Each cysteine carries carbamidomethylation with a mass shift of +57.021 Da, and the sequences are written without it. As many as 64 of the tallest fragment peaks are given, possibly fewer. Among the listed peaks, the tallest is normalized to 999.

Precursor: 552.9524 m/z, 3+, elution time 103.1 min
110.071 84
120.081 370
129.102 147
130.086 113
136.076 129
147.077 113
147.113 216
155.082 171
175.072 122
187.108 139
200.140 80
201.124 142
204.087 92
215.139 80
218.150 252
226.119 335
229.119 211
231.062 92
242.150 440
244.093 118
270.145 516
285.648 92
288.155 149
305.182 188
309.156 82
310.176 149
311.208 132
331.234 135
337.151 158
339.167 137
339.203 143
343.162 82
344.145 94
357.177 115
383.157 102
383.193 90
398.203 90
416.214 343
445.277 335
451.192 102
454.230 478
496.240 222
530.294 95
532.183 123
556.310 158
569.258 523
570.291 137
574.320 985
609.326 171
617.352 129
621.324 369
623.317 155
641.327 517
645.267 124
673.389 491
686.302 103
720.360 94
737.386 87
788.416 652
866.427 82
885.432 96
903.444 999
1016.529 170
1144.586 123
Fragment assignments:
147.113 y1 +K
218.150 y2 +A
331.234 y3 +L
445.277 y4 +N
574.320 y5 +E
673.389 y6 +V
788.416 y7 +D
903.444 y8 +D
1016.529 y9 +L
1144.586 y11 +GA
621.324 y12 2+ +P
175.072 b2 +SS
288.155 b3 +L
416.214 b4 +Q
570.291 b6 +PG
641.327 b7 +A
129.102 y1-H2O
130.086 y1-NH3
200.140 y2-H2O
201.124 y2-NH3
556.310 y5-H2O
885.432 y8-H2O
270.145 b3-H2O
398.203 b4-H2O
496.240 b5-NH3
623.317 b7-H2O
737.386 b8-NH3
147.077 a2
155.082 internal-PG
226.119 internal-QP
229.119 internal-LD
231.062 internal-DD
242.150 internal-LQ
244.093 internal-EN
339.167 internal-ENL-H2O
339.203 internal-LQP
343.162 internal-VEN
344.145 internal-LDD
357.177 internal-ENL
454.230 internal-PGALD
569.258 internal-PGALDD
Candidate: SSLQPGALDDVENLAK
Confidence: 0.99
Calculated monoisotopic mass: 1655.8366 Da
Precursor mass error: -0.8 ppm
Explained intensity: 79%
Bond coverage: 14 of 15
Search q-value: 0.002
From protein: Chondroadherin (CHAD, O15335)
Residues: 184-199
Specificity: one end was not made by the enzyme
Stretches of unproven order: none

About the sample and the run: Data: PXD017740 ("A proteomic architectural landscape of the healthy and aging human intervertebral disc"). Sample: Homo sapiens. Spatial proteomics of human lumbar intervertebral discs from a young and an aged cadaver, sampling 11 locations (outer and inner annulus fibrosus, nucleus pulposus and transition zone) across three disc levels to build a reference proteome and describe age-related changes. Protease for the digest: trypsin. Spectra from Orbitrap Fusion Lumos, fragmentation method HCD.